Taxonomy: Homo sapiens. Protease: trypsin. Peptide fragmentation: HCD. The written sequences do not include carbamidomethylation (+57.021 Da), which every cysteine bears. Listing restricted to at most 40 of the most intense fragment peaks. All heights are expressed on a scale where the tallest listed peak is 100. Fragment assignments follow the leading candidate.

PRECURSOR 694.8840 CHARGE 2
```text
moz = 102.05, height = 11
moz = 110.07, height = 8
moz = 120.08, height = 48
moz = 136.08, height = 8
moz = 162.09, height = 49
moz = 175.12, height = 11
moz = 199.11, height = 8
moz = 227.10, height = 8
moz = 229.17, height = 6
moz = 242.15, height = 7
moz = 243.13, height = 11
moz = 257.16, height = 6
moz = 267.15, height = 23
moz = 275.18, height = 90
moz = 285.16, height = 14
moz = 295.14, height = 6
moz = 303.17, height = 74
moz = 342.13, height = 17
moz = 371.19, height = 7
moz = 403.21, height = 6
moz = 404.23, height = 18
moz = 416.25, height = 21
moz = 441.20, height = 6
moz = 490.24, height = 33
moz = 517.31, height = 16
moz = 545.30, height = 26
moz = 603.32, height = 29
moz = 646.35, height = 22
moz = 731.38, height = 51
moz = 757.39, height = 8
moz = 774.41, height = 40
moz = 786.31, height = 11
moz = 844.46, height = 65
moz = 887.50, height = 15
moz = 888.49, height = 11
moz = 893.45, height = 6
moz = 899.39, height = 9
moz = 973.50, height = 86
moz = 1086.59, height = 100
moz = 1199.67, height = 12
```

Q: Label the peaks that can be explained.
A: {"y9": 1086.59, "a2": 275.18, "y8": 973.50, "b2": 303.17, "y7": 844.46, "y6": 731.38, "a1": 162.09, "Imm-F": 120.08, "y4": 490.24, "y5": 603.32, "b4": 545.30, "b3": 416.25, "b2-18": 285.16, "y10": 1199.67, "int(LE)": 243.13, "y1": 175.12, "Imm-E": 102.05, "int(LQ)": 242.15, "int(ELQ)": 371.19, "y3": 403.21}

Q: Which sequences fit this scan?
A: (+42.01)-FLLELQISNNR (0.99)

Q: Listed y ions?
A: y1, y3, y4, y5, y6, y7, y8, y9 and y10.

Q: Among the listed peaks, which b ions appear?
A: b2, b3 and b4.

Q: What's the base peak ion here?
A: That's y9 at m/z 1086.59, in other words the last 9 residues (LELQISNNR), charge 1+.

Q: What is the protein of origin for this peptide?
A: Ribonuclease inhibitor (RNH1, P13489), residues 342 to 352.